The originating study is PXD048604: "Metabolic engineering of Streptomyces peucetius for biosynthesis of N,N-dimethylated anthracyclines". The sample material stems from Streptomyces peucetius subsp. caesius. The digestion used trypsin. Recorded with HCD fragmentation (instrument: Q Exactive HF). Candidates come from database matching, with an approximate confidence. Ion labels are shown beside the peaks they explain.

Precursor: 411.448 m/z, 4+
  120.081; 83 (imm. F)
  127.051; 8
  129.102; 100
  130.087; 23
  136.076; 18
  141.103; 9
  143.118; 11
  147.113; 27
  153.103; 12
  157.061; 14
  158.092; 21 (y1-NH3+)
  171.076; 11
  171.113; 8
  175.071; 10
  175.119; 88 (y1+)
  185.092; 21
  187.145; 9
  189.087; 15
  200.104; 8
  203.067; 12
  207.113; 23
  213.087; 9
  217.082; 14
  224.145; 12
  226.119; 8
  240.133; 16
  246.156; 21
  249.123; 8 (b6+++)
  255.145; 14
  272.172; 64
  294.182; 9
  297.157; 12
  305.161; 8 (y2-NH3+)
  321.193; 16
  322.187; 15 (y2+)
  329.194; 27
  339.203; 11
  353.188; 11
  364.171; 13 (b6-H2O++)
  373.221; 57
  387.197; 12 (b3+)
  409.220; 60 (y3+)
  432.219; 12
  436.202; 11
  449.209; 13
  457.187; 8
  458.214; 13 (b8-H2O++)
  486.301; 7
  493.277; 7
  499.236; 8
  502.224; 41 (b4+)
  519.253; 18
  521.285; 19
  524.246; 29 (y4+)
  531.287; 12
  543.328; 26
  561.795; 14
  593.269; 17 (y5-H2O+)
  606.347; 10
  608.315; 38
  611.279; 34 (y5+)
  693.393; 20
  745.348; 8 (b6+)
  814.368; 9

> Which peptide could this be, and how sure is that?
RTEDKDTSVSDSFR
Estimated probability: 99%

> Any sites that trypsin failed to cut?
n = 2; after R1 and K5.

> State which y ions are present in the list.
y1, y2, y3, y4 and y5.

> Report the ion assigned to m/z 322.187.
At m/z 322.187 the ion is y2+, which denotes the last 2 residues (FR), charge 1+.